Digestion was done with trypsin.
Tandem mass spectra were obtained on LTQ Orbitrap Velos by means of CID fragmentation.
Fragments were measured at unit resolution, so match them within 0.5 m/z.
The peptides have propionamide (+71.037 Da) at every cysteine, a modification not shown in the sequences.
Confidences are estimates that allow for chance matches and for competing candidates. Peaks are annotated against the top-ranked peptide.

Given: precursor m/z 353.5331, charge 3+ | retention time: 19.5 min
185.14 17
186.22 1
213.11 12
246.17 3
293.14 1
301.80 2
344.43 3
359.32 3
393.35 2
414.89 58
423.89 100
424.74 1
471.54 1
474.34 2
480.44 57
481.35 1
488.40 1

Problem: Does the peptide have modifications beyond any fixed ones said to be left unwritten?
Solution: Modifications to report: none.

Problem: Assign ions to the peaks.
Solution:
mz,ion
423.89,y7^2+
414.89,y7-H2O^2+
480.44,y8^2+
185.14,a2
213.11,b2
246.17,y2
301.80,y5^2+
474.34,y4

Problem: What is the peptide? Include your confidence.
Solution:
1. VLEDKDIAR (prob. 99%)

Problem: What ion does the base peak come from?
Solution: The m/z 423.89 peak is y7^2+, meaning the last 7 residues (EDKDIAR), charge 2+.

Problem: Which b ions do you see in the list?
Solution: b2.